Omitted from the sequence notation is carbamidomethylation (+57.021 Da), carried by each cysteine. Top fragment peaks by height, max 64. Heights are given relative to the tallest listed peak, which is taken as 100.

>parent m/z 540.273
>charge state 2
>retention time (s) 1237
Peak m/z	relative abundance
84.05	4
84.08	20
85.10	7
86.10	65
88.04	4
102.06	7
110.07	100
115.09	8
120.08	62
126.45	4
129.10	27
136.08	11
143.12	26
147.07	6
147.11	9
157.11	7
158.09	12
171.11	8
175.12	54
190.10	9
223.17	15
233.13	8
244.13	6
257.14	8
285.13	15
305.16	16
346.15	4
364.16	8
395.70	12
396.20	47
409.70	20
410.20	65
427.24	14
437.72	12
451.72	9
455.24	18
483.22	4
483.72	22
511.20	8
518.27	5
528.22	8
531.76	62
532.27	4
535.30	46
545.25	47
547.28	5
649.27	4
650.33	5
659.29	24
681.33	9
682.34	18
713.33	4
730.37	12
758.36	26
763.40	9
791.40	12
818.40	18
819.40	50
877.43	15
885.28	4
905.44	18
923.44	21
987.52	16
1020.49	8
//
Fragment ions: immonium L/I at 86.10, immonium D at 88.04, immonium F at 120.08, y1-H2O at 157.11, y1-NH3 at 158.09, y1 at 175.12, y2-NH3 at 305.16, y4-NH3 at 518.27, b4-NH3 at 528.22, p-NH3++ at 531.76, y4 at 535.30, b4 at 545.25, y5 at 650.33, b5 at 659.29, a6 at 730.37, b6 at 758.36, y6 at 763.40, a7 at 877.43, b7 at 905.44, y7 at 923.44
Assignment: RCLDNVFR, probability 99%
Elemental formula: C45H74N16O13S
Bond coverage: 7 of 7
From protein: Lccl domain-containing protein (SMACR_05177, A0A8S8ZSJ7)
Organism: Sordaria macrospora
Neutral mass: 1078.531 Da
Residues whose order the peaks leave open: none

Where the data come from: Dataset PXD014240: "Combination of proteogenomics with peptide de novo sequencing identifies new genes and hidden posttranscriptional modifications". The analysed material came from Sordaria macrospora. The sample: strain: R19027 (wild type); genotype: wild type; genome: PRJNA391581; material: mycelium; time: 7 days; medium: BMM liquid medium; method: trypsin digestion, pH 8. Protein cleavage by trypsin.